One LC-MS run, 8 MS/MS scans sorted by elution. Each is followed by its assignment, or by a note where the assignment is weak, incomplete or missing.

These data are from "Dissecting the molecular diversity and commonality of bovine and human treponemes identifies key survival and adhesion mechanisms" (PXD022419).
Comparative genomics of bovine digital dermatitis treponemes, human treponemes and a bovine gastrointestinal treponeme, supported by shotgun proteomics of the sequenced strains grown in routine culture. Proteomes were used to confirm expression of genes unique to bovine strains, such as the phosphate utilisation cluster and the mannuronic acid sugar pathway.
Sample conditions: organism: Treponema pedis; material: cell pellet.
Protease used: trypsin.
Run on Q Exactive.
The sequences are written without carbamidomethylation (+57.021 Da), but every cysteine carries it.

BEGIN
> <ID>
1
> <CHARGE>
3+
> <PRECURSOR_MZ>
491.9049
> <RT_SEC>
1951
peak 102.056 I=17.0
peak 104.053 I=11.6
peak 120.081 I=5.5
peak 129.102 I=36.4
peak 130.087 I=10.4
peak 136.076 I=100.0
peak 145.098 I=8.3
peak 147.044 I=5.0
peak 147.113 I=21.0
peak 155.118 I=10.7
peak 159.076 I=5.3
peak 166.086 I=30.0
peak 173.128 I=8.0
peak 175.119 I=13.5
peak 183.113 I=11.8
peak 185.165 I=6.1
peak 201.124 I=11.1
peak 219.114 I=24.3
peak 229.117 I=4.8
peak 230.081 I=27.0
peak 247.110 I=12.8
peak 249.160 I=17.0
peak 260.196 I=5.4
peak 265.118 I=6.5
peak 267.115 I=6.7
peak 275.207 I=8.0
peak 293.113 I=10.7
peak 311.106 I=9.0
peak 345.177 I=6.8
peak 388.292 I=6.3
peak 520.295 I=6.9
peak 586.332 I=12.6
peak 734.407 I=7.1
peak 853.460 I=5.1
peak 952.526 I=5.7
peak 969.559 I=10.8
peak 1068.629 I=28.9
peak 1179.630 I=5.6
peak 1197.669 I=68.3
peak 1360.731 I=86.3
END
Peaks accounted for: immonium E = 102.056 | immonium M = 104.053 | y1-H2O = 129.102 | y1-NH3 = 130.087 | immonium Y = 136.076 | y1 = 147.113 | b2-CH4SO = 247.110 | y2 = 275.207 | b2 = 311.106 | y3 = 388.292
Peptide call: YM(ox)VTAEDEMLKK
Match confidence: strong
Modified residues: oxidation on M2; Explained intensity: 33%; Cleavages seen: 4 of 11; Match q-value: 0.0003; Observed mass: 1472.693 Da
Further peaks fit a co-eluting peptide: IYEVVQRPSNIR/3 at m/z 491.95, with y1 = 175.119 | y5 = 586.332 | y8 = 969.559 | y9 = 1068.629 | y10 = 1197.669 | y11 = 1360.731

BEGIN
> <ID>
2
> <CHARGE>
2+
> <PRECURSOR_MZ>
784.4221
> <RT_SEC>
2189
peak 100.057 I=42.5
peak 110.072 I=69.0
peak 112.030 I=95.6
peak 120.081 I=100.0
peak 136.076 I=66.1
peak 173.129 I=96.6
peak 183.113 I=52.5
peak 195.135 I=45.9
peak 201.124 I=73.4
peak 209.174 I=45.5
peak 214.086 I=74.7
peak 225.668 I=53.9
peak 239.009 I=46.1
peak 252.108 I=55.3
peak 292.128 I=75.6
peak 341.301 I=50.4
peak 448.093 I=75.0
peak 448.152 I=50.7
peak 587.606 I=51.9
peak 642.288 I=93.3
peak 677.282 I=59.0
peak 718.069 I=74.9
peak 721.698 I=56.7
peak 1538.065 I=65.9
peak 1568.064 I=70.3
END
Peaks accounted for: immonium H = 110.072 | a2 = 173.129 | b2-H2O = 183.113 | b2 = 201.124 | y5 = 642.288
Peptide call: VTSEGIILIHNDEK
Match confidence: weak
Observed mass: 1566.830 Da

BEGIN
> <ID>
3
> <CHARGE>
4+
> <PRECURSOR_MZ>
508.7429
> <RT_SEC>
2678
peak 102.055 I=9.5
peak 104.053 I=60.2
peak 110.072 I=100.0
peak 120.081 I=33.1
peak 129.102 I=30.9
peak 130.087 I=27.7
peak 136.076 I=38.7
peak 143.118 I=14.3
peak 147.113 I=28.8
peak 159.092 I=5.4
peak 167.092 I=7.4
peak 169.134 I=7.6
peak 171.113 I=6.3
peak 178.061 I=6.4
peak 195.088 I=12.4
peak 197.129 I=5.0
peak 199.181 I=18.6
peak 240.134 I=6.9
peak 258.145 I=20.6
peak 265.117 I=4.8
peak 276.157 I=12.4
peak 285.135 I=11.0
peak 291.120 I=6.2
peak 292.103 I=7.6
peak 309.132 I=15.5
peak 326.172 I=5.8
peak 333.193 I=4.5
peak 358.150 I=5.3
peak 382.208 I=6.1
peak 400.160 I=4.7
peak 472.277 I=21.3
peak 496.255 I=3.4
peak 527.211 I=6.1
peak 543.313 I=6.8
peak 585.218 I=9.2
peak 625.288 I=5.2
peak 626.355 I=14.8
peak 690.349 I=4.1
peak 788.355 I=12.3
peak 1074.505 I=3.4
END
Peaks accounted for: immonium E = 102.055 | immonium M = 104.053 | immonium H = 110.072 | immonium F = 120.081 | y1-H2O = 129.102 | y1-NH3 = 130.087 | immonium Y = 136.076 | int GL-CO = 143.118 | y1 = 147.113 | int GH-CO = 167.092 | int PV-CO = 169.134 | int GL = 171.113 | int GH = 195.088 | int PV = 197.129 | y2-H2O = 258.145 | y2 = 276.157 | int FH = 285.135 | int NGH = 309.132 | int PVE = 326.172 | int GHY = 358.150 | int DFH = 400.160 | y4 = 472.277 | y5 = 543.313 | b5-H2O = 585.218 | y6-CH4SO = 626.355 | y6 = 690.349
Peptide call: MNGHYGLGIDFHM(ox)APVEK
Match confidence: strong
Modified residues: oxidation on M13; Explained intensity: 84%; Cleavages seen: 5 of 17; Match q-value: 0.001; Protein: Major outer sheath protein (TPE_2758, S5ZXI9); Position in protein: 241-258; Observed mass: 2030.942 Da

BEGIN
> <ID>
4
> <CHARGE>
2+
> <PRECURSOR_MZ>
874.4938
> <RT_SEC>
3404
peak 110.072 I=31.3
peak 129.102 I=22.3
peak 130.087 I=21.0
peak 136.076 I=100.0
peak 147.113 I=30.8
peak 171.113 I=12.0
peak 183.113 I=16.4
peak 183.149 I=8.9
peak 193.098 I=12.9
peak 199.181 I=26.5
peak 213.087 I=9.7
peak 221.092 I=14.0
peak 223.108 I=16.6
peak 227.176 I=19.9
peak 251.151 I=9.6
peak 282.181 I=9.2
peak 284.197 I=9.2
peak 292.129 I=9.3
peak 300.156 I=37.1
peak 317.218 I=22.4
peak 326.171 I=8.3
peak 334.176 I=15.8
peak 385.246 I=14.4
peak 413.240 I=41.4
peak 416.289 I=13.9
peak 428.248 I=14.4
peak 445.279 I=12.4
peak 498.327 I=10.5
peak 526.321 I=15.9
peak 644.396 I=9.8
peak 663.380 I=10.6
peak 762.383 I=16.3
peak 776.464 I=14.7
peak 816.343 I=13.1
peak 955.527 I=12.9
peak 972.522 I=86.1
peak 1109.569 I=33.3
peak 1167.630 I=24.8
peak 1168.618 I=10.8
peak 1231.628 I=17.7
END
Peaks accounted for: immonium H = 110.072 | y1-H2O = 129.102 | y1-NH3 = 130.087 | y1 = 147.113 | a2 = 199.181 | b2 = 227.176 | int IH = 251.151 | int PIA = 282.181 | b3 = 284.197 | int LGE = 300.156 | y3 = 317.218 | a4 = 385.246 | b4 = 413.240 | y4-NH3 = 428.248 | y4 = 445.279 | a5 = 498.327 | b5 = 526.321 | y7 = 762.383 | b7 = 776.464 | y9 = 972.522 | y10 = 1109.569
Peptide call: ILGELIHPIAMDQGLK
Match confidence: very strong
Modified residues: none; Explained intensity: 60%; Cleavages seen: 10 of 15; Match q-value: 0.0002; Protein: Elongation factor Tu (tuf, S5ZR24); Position in protein: 360-375; Observed mass: 1746.973 Da
Further peaks fit a co-eluting peptide: IGYANPDLM(ox)DLDVGIK/2 at m/z 875.44, with b2 = 171.113 | b3 = 334.176 | y4 = 416.289 | y6 = 644.396 | y11 = 1231.628

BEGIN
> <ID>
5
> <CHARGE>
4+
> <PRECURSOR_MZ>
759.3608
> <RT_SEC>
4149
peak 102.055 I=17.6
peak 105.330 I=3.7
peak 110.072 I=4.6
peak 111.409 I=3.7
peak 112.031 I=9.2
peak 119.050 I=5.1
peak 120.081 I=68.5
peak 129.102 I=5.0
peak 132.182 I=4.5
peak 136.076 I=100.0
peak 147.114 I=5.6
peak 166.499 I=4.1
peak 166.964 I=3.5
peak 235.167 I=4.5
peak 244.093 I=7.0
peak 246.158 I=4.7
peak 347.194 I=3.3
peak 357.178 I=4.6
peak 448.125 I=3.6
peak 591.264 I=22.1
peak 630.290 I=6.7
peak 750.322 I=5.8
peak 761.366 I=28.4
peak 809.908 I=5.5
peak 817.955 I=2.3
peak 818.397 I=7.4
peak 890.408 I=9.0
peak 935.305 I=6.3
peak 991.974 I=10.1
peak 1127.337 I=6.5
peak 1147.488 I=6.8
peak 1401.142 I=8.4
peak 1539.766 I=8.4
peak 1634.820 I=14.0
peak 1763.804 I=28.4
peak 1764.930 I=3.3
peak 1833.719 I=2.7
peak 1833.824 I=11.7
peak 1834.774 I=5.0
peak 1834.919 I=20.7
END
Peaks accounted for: a1 = 102.055 | immonium H = 110.072 | immonium F = 120.081 | y1-H2O = 129.102 | immonium Y = 136.076 | y1 = 147.114 | b2 = 244.093 | y3 = 347.194 | b3 = 357.178 | y5 = 591.264 | y7 = 761.366 | y8 = 890.408 | b14 = 1634.820
Peptide call: ENILHSM(ox)YPHPTVVEAFYEAVEDAEK
Match confidence: strong
Modified residues: oxidation on M7; Explained intensity: 60%; Cleavages seen: 8 of 25; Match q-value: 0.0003; Protein: Dihydrolipoyl dehydrogenase (lpdA, S5ZZX2); Position in protein: 419-444; Observed mass: 3033.414 Da

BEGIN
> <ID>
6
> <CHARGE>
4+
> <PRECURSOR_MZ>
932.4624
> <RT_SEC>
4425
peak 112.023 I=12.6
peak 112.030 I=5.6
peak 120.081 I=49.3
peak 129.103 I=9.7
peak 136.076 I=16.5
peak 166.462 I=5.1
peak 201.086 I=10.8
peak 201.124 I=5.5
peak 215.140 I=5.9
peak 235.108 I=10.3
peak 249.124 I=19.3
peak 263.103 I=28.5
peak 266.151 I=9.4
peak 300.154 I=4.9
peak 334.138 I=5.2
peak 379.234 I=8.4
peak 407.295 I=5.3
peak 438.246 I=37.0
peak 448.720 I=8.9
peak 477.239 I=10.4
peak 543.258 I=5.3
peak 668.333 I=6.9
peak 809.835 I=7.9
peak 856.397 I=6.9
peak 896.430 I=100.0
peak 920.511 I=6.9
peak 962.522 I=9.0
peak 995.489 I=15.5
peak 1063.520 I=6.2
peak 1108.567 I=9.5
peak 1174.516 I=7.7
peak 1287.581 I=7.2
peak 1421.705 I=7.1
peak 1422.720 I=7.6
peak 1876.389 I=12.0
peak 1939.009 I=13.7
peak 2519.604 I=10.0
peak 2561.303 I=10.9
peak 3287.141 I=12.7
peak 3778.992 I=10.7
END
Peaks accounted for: immonium F = 120.081 | y1-H2O = 129.103 | int EA = 201.086 | int IS = 201.124 | int LT = 215.140 | a2 = 235.108 | b2 = 263.103 | int PPA = 266.151 | int PPAL = 379.234 | y4 = 438.246 | y8 2+ = 448.720 | b4 = 477.239 | y6 = 668.333 | y8 = 896.430 | y9 = 995.489 | y10 = 1108.567
Peptide call: FDLTPPALFSGDNM(ox)QISNNNIEALIVPMETPHGK
Match confidence: weak
Observed mass: 3725.820 Da

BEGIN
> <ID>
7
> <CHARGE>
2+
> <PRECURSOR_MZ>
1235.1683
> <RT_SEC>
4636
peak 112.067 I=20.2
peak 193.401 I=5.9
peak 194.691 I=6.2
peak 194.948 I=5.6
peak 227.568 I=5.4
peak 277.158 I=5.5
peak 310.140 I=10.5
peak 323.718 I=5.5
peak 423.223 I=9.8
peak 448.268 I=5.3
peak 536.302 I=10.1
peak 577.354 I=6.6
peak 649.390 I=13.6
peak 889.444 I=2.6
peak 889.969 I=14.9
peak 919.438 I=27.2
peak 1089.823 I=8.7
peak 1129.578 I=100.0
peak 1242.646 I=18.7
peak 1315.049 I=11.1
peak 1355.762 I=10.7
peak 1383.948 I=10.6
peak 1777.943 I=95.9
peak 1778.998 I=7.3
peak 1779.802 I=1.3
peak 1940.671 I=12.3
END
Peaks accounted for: b2 = 277.158 | int PPD = 310.140 | int PPDL = 423.223 | int PPDLL = 536.302 | int PPDLLL = 649.390 | y8 = 919.438 | y10 = 1129.578 | y11 = 1242.646 | y12 = 1355.762 | y16 = 1777.943
Peptide call: LYSLGGTPPDLLLPLPGCPFVSR
Match confidence: strong
Modified residues: only the fixed ones; Explained intensity: 70%; Cleavages seen: 6 of 22; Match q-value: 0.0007; Protein: Peptide ABC transporter ATPase (TPE_2089, S6A1C2); Position in protein: 273-295; Observed mass: 2468.322 Da

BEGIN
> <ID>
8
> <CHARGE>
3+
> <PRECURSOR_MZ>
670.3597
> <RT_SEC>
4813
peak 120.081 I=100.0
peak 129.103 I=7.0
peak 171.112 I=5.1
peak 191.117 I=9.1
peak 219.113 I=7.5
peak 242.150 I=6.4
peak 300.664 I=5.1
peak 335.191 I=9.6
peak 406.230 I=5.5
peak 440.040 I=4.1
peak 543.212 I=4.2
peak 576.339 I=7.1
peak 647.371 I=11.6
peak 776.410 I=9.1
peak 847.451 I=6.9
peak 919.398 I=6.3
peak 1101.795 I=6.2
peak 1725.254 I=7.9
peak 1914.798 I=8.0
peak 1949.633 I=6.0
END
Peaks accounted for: immonium F = 120.081 | y1-H2O = 129.103 | int GI = 171.112 | a2 = 191.117 | b2 = 219.113 | int AGL = 242.150 | y3 = 335.191 | y4 = 406.230 | y6 = 576.339 | y7 = 647.371 | y8 = 776.410 | y9 = 847.451
Peptide call: FAEGIGVLDLFAEAGLASTK
Match confidence: strong
Modified residues: none; Explained intensity: 79%; Cleavages seen: 7 of 19; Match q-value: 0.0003; Protein: Tyrosine--tRNA ligase (tyrS, S6A1P5); Position in protein: 335-354; Observed mass: 2008.057 Da